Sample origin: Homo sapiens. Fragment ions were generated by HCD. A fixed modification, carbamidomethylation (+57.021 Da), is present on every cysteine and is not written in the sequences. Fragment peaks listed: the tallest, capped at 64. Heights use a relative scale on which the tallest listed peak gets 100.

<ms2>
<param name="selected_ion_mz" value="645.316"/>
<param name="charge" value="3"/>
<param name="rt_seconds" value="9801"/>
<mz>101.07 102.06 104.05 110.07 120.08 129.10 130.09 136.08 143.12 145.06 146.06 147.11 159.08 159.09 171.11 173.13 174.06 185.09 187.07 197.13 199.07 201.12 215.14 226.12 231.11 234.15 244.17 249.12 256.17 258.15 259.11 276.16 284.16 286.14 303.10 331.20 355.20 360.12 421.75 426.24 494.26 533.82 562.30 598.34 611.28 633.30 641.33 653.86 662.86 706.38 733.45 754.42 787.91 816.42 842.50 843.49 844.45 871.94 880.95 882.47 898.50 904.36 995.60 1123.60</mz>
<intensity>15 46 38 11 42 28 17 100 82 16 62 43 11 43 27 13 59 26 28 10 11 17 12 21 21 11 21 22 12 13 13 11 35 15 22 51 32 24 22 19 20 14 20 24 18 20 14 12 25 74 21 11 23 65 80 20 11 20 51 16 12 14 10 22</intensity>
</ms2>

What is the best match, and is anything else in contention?
[+42.0106]-MEGYSEEASLLRHLEK 99%

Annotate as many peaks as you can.
147.11: y_1, 276.16: y_2, 995.60: y_8, 533.82: y_9++, 598.34: y_10++, 662.86: y_11++, 706.38: y_12++, 787.91: y_13++, 816.42: y_14++, 880.95: y_15++, 174.06: b_1, 303.10: b_2, 360.12: b_3, 129.10: y_1-H2O, 130.09: y_1-NH3, 258.15: y_2-H2O, 653.86: y_11-H2O++, 871.94: y_15-H2O++, 146.06: a_1, 159.08: int AS, 173.13: int SL-CO, 187.07: int EG, 201.12: int SL, 102.06: imm E, 104.05: imm M, 110.07: imm H, 136.08: imm Y